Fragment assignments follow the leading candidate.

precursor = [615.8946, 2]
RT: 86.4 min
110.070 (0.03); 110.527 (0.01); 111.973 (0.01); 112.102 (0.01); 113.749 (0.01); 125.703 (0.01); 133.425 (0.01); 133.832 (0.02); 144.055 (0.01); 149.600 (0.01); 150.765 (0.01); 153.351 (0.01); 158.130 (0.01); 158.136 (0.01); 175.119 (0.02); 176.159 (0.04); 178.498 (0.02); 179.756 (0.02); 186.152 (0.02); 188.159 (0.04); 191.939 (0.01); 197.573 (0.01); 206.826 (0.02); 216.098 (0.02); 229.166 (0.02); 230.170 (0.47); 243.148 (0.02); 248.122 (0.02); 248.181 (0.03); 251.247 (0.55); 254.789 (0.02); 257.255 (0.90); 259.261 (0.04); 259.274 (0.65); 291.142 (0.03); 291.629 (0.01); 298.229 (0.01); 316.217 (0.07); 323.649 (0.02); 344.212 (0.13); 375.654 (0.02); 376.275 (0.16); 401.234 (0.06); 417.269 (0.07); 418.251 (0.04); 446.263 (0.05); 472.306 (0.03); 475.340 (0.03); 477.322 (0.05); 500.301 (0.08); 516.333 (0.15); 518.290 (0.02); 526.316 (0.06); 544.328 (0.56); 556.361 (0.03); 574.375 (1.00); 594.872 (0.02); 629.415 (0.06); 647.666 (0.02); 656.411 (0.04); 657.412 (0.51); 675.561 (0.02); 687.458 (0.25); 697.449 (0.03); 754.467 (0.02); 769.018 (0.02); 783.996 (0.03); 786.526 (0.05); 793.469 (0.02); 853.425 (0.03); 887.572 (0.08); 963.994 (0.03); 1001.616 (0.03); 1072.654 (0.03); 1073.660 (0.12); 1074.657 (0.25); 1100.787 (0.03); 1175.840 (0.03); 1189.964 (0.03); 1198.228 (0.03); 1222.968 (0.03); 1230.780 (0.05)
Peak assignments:
m/z 574.375: y3
m/z 544.328: b3
m/z 657.412: b4
m/z 230.170: intact tag
m/z 687.458: y4
m/z 376.275: y1
m/z 516.333: a3
m/z 344.212: b1
m/z 887.572: y6
m/z 316.217: a1
m/z 417.269: a2
m/z 629.415: a4
m/z 526.316: b3-H2O
m/z 477.322: y2
m/z 786.526: y5
m/z 1230.780: parent
m/z 556.361: y3-H2O
m/z 754.467: b5
Candidate: [+229.1629]-NTVIPTK[+229.1629]
P(correct): 0.99
Modified residues: a TMT 6/10/11-plex tag on the N-terminus and a TMT 6/10/11-plex tag on K7 | Elemental formula: C50[13C]8H101N11[15N]2O15 | Monoisotopic mass: 1229.7749 Da | Precursor mass error: -0.2 ppm | Matched intensity: 49% | Order not shown by the fragments: none

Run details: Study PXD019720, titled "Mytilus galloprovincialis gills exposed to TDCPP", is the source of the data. The sample was taken from Mytilus galloprovincialis. Sample details: run type: fraction series; material: gills; mixed conditions: control, solvent control (acetone) and TDCPP 10 µg/L at 7 and 28 days; extract: high pH reversed-phase peptide fraction; fraction: fraction 6. Proteolysis was carried out with trypsin. For these measurements the instrument was LTQ Orbitrap Elite.